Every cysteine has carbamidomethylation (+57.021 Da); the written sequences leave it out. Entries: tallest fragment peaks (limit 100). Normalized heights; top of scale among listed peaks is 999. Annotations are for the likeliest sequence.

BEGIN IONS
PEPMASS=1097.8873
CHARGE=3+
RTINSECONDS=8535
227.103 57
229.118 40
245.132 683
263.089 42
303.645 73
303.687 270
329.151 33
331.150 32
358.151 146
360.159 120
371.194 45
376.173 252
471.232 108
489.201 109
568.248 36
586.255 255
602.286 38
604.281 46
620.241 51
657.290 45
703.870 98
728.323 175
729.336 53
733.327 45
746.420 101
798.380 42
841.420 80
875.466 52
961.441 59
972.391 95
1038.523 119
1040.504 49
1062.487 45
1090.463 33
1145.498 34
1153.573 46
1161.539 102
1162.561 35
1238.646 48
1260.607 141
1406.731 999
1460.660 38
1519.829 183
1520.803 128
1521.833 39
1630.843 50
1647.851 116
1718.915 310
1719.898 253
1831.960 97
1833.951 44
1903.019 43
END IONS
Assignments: y6 at 746.420; y7 +E at 875.466; y8 +Y at 1038.523; y10 +SL at 1238.646; y12 +PA at 1406.731; y12^2 at 703.870; y13 +L at 1519.829; y14 +Q at 1647.851; y15 +A at 1718.915; y17 +AI at 1903.019; b2 +IM at 245.132; b3 +M at 376.173; b5 +ID at 604.281; b6 +E at 733.327; b9 +PEM at 1090.463; b13 at 1460.660; y14-NH3 at 1630.843; internal-EP at 227.103; internal-ID at 229.118; internal-MM at 263.089; internal-MID at 360.159; internal-LDAA at 371.194; internal-MIDE at 489.201; internal-PEMLD at 586.255; internal-PEMLDA at 657.290
Candidates:
- IMMIDEPEMLDAAIAQLPASLYEHYTVVK, 99%
Modifications: none
Chemical formula: C148H235N33O45S3
Precursor error: +3.8 ppm
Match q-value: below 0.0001
Protein match: Sugar-phosphatase (SMU_718c, Q8DV06)
Protein positions: 153-181
Order not fixed by the main ion series: I1-M2, I4-D5, P7-M9, L10-A12, P18-A19, S20-L21, H24-K29

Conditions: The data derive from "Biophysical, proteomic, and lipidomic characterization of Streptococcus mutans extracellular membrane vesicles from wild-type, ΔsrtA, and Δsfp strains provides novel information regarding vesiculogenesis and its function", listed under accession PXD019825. Sample from Streptococcus mutans serotype C. The sample: material: cytoplasmic membrane; medium: Terleckyj defined medium; genotype: wild type. The enzyme used for digestion was trypsin. Which instrument? Q Exactive HF.